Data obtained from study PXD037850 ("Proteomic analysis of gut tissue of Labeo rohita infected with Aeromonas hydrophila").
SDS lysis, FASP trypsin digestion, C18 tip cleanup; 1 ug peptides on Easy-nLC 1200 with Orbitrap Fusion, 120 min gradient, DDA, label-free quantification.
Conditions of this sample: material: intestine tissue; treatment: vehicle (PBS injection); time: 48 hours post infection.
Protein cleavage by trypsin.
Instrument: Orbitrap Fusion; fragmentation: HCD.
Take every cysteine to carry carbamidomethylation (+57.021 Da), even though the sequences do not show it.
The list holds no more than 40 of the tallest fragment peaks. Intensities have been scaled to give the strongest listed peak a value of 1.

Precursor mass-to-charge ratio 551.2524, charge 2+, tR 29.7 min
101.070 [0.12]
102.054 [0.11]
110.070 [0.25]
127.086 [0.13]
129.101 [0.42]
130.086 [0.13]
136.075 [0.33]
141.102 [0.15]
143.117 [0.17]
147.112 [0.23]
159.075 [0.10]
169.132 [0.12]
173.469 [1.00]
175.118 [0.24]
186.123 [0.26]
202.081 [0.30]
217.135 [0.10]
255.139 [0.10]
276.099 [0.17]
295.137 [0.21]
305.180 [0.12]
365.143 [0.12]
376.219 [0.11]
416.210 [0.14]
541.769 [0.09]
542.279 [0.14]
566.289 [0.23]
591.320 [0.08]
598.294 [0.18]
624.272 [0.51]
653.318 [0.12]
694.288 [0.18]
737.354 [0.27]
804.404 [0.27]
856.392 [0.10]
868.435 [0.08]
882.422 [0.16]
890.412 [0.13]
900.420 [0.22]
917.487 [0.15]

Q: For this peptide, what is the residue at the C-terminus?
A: Arginine [R].

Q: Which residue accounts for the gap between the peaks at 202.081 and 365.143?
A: The residue matching the gap of 163.062 is tyrosine (Y), residue mass 163.063.

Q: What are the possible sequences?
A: SNYISTCTR
Probability: 98%

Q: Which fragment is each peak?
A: [(175.118, "y1+"), (624.272, "y5+"), (737.354, "y6+"), (900.420, "y7+"), (202.081, "b2+"), (365.143, "b3+"), (136.075, "imm. Y")]

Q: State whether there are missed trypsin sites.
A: No, none.